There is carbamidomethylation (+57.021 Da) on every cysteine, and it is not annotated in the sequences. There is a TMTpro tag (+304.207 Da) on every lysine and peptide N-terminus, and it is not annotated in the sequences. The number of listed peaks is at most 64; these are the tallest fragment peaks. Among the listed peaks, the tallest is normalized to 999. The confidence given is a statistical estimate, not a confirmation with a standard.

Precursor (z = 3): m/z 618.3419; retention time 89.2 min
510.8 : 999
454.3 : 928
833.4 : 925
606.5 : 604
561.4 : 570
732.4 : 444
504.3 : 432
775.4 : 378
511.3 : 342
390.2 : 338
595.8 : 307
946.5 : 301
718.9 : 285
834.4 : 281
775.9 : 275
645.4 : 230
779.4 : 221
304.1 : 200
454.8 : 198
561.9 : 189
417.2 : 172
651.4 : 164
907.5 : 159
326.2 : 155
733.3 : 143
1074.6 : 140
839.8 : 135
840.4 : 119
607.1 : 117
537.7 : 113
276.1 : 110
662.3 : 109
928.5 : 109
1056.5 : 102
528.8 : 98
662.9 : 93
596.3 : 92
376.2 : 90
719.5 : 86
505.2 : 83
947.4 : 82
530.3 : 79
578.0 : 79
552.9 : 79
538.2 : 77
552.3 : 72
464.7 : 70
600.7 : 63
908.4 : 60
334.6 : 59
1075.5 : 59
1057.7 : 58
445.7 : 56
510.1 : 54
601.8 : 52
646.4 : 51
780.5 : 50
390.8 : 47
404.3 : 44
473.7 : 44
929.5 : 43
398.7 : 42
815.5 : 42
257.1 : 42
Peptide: AQFQQLTSDLLER (prob. 99%)
Molecular formula: C75[13C]7H134N20[15N]2O26; Theoretical neutral mass: 1852.0015 Da; Explained intensity: 76%; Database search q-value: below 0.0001; Protein: Chaperone protein DnaK (dnaK, A0A291QBS4); Location: 273-285; Organism: Streptomyces formicae
Assigned peaks:
- y_2+, 304.1
- b_3++, 326.2
- b_1+, 376.2
- b_4++, 390.2
- y_3+, 417.2
- b_5++, 454.3
- y_8-H2O++, 464.7
- y_8++, 473.7
- b_2+, 504.3
- b_2+ M+1, 505.2
- b_6++, 510.8
- y_9-H2O++, 528.8
- y_4+, 530.3
- y_9++, 537.7
- b_7-H2O++, 552.3
- b_7++, 561.4
- b_8-H2O++, 595.8
- y_5+, 645.4
- y_5+ M+1, 646.4
- b_3+, 651.4
- b_9++, 662.3
- b_10++, 718.9
- y_6+, 732.4
- y_6+ M+1, 733.3
- b_11++, 775.4
- b_4+, 779.4
- b_4+ M+1, 780.5
- y_7-H2O+, 815.5
- y_7+, 833.4
- y_7+ M+1, 834.4
- b_12++, 839.8
- b_5+, 907.5
- b_5+ M+1, 908.4
- y_8-H2O+, 928.5
- y_8+, 946.5
- y_8+ M+1, 947.4
- y_9-H2O+, 1056.5
- y_9-H2O+ M+1, 1057.7
- y_9+, 1074.6
- y_9+ M+1, 1075.5

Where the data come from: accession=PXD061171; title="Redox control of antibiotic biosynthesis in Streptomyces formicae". Sample from Streptomyces formicae. Experimental condition: material: whole-cell biomass; medium: SFM agar; time: 5 days growth. The proteins underwent trypsin digestion. Spectra were recorded on Orbitrap Eclipse using CID fragmentation. The fragment scans are low resolution (about ±0.5 m/z).